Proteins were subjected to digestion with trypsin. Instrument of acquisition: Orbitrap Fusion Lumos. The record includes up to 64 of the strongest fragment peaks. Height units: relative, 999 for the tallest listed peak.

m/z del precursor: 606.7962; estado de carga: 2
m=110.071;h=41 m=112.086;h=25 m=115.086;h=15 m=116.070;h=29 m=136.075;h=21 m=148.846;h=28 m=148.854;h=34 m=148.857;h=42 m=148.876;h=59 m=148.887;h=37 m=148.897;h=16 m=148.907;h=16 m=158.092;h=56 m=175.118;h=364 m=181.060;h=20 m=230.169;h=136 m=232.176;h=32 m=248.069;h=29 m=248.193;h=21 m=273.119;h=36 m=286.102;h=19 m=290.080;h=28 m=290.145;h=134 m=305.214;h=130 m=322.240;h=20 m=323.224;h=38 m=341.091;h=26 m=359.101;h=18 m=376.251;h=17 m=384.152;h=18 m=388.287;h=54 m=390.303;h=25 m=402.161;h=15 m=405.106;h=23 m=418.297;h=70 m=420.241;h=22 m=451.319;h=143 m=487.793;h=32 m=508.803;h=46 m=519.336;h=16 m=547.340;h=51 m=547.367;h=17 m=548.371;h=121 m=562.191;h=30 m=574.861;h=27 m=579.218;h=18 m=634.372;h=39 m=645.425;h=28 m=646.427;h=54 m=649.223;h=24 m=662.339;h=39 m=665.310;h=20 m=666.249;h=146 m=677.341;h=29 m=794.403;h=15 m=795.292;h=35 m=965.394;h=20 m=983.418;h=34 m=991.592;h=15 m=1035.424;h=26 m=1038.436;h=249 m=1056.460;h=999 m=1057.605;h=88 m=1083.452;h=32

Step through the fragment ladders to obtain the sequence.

For the precursor at m/z 606.7962 in charge state 2+, the neutral mass is 1211.578 Da.

With water plus a proton (19.018) as the starting point, the y ladder from the C-terminus reads:
y1 175.118: +156.100 = R
y2 290.145: +115.027 = D
y4 579.218: +289.073 = a gap, perhaps C(+57.02) + E
y5 666.249: +87.031 = S
y6 795.292: +129.043 = E
Mass difference, last y ion to MH+: 417.29 = L/I with the terminal +304.21

From the N-terminus, the b series, with one proton (1.007) as its origin:
b1 418.297: +417.290 = L/I with the terminal +304.21
b2 547.340: +129.043 = E
b3 634.372: +87.032 = S
b4 794.403: +160.031 = C(+57.02)
From the final b ion to the full peptide (MH+, water subtracted): 400.17 = a stretch that the mass alone does not identify

Given the precursor mass, the b ion at 794.403 and the y ion at 290.145 break bonds that are 129.04 apart: E

With a calculated mass of 1211.578 Da, [+304.2071]-LESC[+57.0215]EDR is the matched peptide. The ladders do not distinguish L from I.

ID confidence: 99%
Matched peaks: 175.118 (y1); 290.145 (y2); 579.218 (y4); 666.249 (y5); 795.292 (y6); 418.297 (b1); 547.340 (b2); 634.372 (b3); 794.403 (b4); 158.092 (y1-NH3); 273.119 (y2-NH3); 402.161 (y3-NH3); 562.191 (y4-NH3); 649.223 (y5-NH3); 390.303 (a1); 405.106 (internal C[+57.0215]ED); 112.086 (imm. R-NH3); 305.214 (intact tag)